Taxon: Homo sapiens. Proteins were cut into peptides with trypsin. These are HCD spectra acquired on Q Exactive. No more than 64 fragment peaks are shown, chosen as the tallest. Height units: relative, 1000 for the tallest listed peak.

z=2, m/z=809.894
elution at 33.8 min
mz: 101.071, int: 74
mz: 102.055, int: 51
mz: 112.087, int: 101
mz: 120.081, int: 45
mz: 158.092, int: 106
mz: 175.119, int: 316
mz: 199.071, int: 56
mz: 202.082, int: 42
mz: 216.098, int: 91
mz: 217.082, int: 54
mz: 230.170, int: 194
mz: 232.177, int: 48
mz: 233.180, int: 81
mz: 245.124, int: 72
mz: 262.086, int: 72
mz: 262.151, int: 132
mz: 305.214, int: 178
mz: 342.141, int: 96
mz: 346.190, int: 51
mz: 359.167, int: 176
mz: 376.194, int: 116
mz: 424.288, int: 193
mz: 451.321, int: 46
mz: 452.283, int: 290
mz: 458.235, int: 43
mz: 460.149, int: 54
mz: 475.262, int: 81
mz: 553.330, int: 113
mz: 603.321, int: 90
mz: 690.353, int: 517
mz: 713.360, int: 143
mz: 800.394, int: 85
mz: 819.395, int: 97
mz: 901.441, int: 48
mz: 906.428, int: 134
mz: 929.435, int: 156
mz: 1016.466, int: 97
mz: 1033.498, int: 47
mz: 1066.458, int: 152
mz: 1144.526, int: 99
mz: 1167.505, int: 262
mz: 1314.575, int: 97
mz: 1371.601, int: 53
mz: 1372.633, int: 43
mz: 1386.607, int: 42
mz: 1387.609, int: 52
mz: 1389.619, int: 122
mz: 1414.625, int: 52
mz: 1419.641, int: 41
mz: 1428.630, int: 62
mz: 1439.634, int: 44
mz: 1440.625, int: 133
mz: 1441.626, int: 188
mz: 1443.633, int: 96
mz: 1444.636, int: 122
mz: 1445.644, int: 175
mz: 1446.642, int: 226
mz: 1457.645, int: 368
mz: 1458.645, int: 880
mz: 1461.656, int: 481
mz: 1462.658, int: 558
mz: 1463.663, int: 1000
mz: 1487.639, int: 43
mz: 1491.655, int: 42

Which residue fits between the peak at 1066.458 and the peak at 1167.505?
Difference 101.047, in line with threonine (T) (residue mass 101.048).

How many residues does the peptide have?
The peptide is 11 residues long.

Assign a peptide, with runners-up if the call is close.
(tmtpro)-FTC(cam)SESQVNSR [0.99]

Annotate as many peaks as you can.
175.119: y1; 262.151: y2; 376.194: y3; 475.262: y4; 603.321: y5; 690.353: y6; 819.395: y7; 906.428: y8; 1066.458: y9; 1167.505: y10; 452.283: b1; 553.330: b2; 713.360: b3; 800.394: b4; 929.435: b5; 1016.466: b6; 1144.526: b7; 158.092: y1-NH3; 245.124: y2-NH3; 359.167: y3-NH3; 458.235: y4-NH3; 424.288: a1; 901.441: a5; 101.071: imm Q; 102.055: imm E; 112.087: imm R-NH3; 120.081: imm F; 305.214: cleaved tag

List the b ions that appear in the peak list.
b1, b2, b3, b4, b5, b6 and b7.

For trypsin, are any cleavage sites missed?
The peptide contains none.